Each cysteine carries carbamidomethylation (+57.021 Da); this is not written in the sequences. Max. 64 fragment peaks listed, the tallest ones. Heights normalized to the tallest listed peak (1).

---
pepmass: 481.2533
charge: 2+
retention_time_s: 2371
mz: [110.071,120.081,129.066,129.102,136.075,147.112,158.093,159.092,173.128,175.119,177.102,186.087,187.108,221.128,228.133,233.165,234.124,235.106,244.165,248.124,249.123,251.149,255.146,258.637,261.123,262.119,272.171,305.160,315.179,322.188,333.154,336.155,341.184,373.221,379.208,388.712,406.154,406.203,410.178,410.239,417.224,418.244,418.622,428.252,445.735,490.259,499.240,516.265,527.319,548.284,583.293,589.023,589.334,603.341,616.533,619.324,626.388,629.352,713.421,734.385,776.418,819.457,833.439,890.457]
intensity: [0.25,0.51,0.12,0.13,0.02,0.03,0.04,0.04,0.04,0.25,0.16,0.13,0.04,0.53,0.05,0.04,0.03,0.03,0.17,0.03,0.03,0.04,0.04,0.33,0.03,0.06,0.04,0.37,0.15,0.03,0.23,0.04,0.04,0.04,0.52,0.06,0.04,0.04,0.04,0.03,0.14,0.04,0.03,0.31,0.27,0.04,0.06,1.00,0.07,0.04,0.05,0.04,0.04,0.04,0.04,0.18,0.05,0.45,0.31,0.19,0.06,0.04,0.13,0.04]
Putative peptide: AGGFIHGFR [99%]
PTMs: none
Precursor error: -1.0 ppm
Share of listed intensity explained: 62%
Bonds covered: 8 of 8
Source protein: FAD-dependent oxidoreductase domain-containing protein 2 (FOXRED2, Q8IWF2)
Protein positions: 395-403
Observed mass: 960.492 Da
Order not shown by the fragments: none
Fragment assignments: 110.071 immonium H | 120.081 immonium F | 129.066 b2 | 158.093 a3 | 175.119 y1 | 186.087 b3 | 251.149 internal IH | 258.637 y4(2+) | 262.119 internal GGF | 305.160 y2-NH3 | 315.179 y5(2+) | 322.188 y2 | 333.154 b4 | 379.208 y3 | 388.712 y6(2+) | 417.224 y7(2+) | 445.735 y8(2+) | 499.240 y4-NH3 | 516.265 y4 | 583.293 b6 | 629.352 y5 | 776.418 y6 | 833.439 y7 | 890.457 y8

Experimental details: The specimen is from Homo sapiens. Fragmentation type: HCD.